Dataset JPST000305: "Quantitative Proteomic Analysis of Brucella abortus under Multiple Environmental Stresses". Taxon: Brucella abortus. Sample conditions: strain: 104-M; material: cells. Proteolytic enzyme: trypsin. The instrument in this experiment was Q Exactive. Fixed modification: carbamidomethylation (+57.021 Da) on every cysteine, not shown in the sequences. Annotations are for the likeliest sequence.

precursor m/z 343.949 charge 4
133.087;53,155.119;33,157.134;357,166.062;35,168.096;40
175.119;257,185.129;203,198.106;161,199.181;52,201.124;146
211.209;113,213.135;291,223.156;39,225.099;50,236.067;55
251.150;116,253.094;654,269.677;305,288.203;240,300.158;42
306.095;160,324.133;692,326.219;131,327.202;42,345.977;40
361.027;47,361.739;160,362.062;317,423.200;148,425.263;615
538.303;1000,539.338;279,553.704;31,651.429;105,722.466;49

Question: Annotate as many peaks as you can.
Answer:
* 175.119 = y1 +R
* 288.203 = y2 +L
* 425.263 = y3 +H
* 213.135 = y3++
* 269.677 = y4++ +L
* 651.429 = y5 +L
* 326.219 = y5++
* 722.466 = y6 +A
* 361.739 = y6++
* 253.094 = b2 +DH
* 324.133 = b3 +A
* 423.200 = b4 +V
* 225.099 = a2
* 157.134 = internal IA-CO
* 185.129 = internal IA
* 223.156 = internal LH-CO
* 251.150 = internal LH
* 300.158 = internal DIA

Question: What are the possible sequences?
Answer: DHAVDIALLHLR (confidence 99%)

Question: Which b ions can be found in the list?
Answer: b2, b3 and b4.

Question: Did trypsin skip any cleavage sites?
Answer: No, none.

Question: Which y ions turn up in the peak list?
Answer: y1, y2, y3, y4, y5 and y6.